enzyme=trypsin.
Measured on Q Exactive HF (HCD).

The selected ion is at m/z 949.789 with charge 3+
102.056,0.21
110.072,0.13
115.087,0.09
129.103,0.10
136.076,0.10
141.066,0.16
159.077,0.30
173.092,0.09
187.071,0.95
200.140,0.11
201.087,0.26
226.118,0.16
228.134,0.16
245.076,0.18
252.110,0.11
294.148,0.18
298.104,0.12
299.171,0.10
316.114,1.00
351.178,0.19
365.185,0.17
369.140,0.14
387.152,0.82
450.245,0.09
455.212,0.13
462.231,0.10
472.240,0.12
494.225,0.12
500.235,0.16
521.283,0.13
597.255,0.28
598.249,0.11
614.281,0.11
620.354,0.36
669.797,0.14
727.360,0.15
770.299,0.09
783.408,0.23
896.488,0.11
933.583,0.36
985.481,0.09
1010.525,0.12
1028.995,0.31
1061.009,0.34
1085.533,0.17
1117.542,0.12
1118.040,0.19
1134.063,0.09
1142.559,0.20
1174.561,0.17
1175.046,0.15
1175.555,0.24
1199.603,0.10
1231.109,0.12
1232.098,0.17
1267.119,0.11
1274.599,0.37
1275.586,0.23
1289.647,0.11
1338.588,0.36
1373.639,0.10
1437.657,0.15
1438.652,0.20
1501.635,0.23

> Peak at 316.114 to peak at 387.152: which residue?
It works out to 71.038, which fits alanine (A) (residue mass 71.037).

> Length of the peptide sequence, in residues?
It has 25 residues.

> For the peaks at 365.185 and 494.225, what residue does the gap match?
A gap of 129.040 fits glutamate (E), residue mass 129.043.

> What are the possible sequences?
ADEALNIGLVNHVYPQETLM[Oxidation]EEAM[Oxidation]K
Probability correct: 99%
Next best: -

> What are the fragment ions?
316.114 -> b3 | 187.071 -> b2 | 387.152 -> b4 | 1274.599 -> y11-CH4SO | 1338.588 -> y11 | 1061.009 -> y18^2+ | 159.077 -> a2 | 597.255 -> b6-NH3 | 201.087 -> EA internal | 1501.635 -> y12 | 102.056 -> immonium E | 1438.652 -> y12-CH4SO iso1 | 351.178 -> VNH internal | 1118.040 -> y19^2+ iso1 | 294.148 -> y2 | 245.076 -> DE internal | 1174.561 -> y20^2+ | 365.185 -> y3 | 226.118 -> PQ internal | 500.235 -> b5 | 228.134 -> LN internal | 1437.657 -> y12-CH4SO | 727.360 -> b7 | 669.797 -> y11^2+ | 369.140 -> b4-H2O | 110.072 -> immonium H | 494.225 -> y4 | 1117.542 -> y19^2+ | 298.104 -> b3-H2O | 1231.109 -> y21^2+ | 472.240 -> a5 | 252.110 -> NH internal | 614.281 -> b6 | 200.140 -> LN-CO internal | 129.103 -> y1-H2O | 136.076 -> immonium Y | 299.171 -> ALN internal | 770.299 -> y6 | 450.245 -> VNHV internal | 173.092 -> EA-CO internal

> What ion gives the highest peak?
The ion observed at m/z 316.114 is b3. It represents the first 3 residues (ADE), charge 1+.

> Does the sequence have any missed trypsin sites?
Missed sites: 0.

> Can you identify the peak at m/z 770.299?
The peak at m/z 770.299 is assigned to y6, which represents the last 6 residues (MEEAMK), charge 1+.

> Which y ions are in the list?
y2, y3, y4, y6, y11, y12, y18, y19, y20 and y21.